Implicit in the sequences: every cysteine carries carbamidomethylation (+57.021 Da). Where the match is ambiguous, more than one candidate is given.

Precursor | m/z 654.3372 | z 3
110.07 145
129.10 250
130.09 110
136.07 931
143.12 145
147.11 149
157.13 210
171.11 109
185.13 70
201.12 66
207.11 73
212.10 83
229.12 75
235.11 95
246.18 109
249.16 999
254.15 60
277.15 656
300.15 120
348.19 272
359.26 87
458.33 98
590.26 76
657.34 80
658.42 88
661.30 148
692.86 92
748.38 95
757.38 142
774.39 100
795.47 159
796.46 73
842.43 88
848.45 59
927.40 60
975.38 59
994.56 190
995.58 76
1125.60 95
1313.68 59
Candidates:
1. IYAVEASTMAQHAEVLVK isolated at M+1 - probable
PTMs: none | Molecular formula: C87H142N22O27S | Share of listed intensity explained: 83% | Bond coverage: 12 of 17 | Taxon: Homo sapiens | Measured neutral mass: 1959.990 Da (M+1 peak)
Annotation:
110.07 145 imm H
129.10 250 y1-H2O+
130.09 110 y1-NH3+
136.07 931 imm Y
143.12 145 internal AV-CO
147.11 149 y1+
157.13 210 ?
171.11 109 internal AV
185.13 70 ?
201.12 66 internal VE-CO
207.11 73 internal YA-CO
212.10 83 ?
229.12 75 internal VE
235.11 95 internal YA
246.18 109 y2+
249.16 999 a2+
254.15 60 ?
277.15 656 b2+
300.15 120 internal AVE
348.19 272 b3+
359.26 87 y3+
458.33 98 y4+
590.26 76 ?
657.34 80 y12++
658.42 88 ?
661.30 148 ?
692.86 92 y13++
748.38 95 y14-H2O++
757.38 142 y14++
774.39 100 ?
795.47 159 y7+
796.46 73 ?
842.43 88 y16++
848.45 59 ?
927.40 60 ?
975.38 59 ?
994.56 190 y9+
995.58 76 ?
1125.60 95 y10+
1313.68 59 y12+

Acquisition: Sampled organism(s): Homo sapiens. Protease used: trypsin. Precursors were fragmented using HCD.